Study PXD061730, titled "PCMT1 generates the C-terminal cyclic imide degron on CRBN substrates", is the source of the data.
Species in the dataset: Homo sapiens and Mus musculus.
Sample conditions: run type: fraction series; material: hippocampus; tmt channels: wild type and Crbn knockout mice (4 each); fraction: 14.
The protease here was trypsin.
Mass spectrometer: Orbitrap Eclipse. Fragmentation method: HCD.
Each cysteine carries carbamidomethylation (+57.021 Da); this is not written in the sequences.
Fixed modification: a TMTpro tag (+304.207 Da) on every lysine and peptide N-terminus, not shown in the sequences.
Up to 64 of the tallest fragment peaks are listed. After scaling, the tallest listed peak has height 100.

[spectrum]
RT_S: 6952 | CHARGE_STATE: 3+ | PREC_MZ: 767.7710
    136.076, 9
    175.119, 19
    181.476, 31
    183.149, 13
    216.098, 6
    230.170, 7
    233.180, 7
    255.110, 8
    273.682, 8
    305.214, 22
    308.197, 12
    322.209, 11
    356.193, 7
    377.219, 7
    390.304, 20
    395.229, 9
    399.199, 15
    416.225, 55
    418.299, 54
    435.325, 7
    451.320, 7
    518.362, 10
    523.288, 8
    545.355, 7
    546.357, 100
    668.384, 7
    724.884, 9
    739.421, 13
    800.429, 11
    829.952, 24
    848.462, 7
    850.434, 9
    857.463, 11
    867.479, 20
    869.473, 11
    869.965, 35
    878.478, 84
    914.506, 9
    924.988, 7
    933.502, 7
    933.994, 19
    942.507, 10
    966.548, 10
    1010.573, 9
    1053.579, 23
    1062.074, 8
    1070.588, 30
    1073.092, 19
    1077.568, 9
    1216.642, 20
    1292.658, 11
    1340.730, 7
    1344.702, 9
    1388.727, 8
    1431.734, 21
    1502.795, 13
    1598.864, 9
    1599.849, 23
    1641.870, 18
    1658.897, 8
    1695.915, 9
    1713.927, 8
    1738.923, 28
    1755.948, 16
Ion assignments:
mz,ion
546.357,b2
878.478,y16(2+)
416.225,y4
418.299,b1
869.965,y16-NH3(2+)
1738.923,y16-NH3
829.952,y15(2+)
1053.579,y10-NH3
305.214,cleaved tag
1431.734,y13-NH3
1216.642,y11-NH3
390.304,a1
867.479,y8-NH3
175.119,y1
933.994,y17-NH3(2+)
1641.870,y15-NH3
1755.948,y16
399.199,y4-NH3
739.421,y7-NH3
308.197,int(PPL)
869.473,y16-H2O(2+)
518.362,a2
942.507,y17(2+)
966.548,y9-NH3
395.229,int(PPLS)
136.076,immonium Y
1344.702,y12-NH3
724.884,y13(2+)
523.288,int(PPLSQ)
1658.897,y15
933.502,y17-H2O(2+)
668.384,y6-NH3
216.098,int(SQ)
Call: LQPPLSQYSVQALRPGSR - strong
Chemical formula: C96[13C]7H170N28[15N]2O29; Theoretical neutral mass: 2300.2926 Da; Share of listed intensity explained: 69%; Bonds covered: 6 of 17; Observed mass: 2300.291 Da